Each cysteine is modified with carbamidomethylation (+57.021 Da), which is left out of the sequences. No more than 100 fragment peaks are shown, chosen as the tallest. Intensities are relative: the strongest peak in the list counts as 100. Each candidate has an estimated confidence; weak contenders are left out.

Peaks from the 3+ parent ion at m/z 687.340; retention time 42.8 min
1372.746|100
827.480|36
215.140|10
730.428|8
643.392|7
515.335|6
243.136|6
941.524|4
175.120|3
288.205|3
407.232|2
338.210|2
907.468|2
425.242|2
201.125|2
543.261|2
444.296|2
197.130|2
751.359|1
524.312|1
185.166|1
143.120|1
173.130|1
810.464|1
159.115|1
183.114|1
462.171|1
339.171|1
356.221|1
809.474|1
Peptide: EILSVDCSTNNPSQAK(+27.99)LR
P(correct): 90%
Could also be: nothing close
Backbone bonds with an ion: 10 of 17 | Source protein: Clusterin (CLU, P10909) | Protein's organism: Homo sapiens
Ion assignments: 173.130 (internal LS-28), 175.120 (y(1)), 183.114 (internal LS-18), 201.125 (internal LS), 215.140 (a(2)), 243.136 (b(2)), 288.205 (y(2)), 338.210 (b(3)-18), 356.221 (b(3)), 425.242 (b(4)-18), 444.296 (y(3)), 462.171 (internal SVDC), 515.335 (y(4)), 524.312 (b(5)-18), 643.392 (y(5)), 730.428 (y(6)), 809.474 (y(7)-18), 827.480 (y(7)), 941.524 (y(8))

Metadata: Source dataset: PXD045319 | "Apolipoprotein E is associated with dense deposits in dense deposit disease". The sample derives from Homo sapiens. The peptides come from proteins digested with trypsin.